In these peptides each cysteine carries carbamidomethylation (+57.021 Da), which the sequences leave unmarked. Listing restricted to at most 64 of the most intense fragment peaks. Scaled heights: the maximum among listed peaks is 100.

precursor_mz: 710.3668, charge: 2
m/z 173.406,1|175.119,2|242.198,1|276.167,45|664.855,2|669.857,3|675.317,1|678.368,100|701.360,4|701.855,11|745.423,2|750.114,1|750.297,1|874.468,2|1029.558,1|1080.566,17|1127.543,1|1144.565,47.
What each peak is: y1 (175.119), y2 (276.167), y7 (745.423), y8 (874.468), b5 (675.317), b9 (1029.558), b10 (1144.565), b10-CH4SO (1080.566), b10-NH3 (1127.543), a2 (242.198), parent-CH4SO(2+) (678.368), parent-H2O(2+) (701.360), parent-NH3(2+) (701.855)
Proposed peptides:
1) RIM[Oxidation]EEIGIADTR (90%)
Calculated mass: 1418.7188 Da | Mass error: +0.2 ppm | Intensity explained: 96% | Measured neutral mass: 1418.719 Da | Residues whose order the peaks leave open: R1-E4, I6-A9

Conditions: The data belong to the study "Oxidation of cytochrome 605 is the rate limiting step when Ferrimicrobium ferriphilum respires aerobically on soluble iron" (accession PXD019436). The origin of the sample is Ferrimicrobium acidiphilum DSM 19497. Conditions of this sample: strain: DSM 19497; material: cells. Proteolytic enzyme: trypsin. Mass spectrometer: Orbitrap Fusion. Fragmentation method: HCD.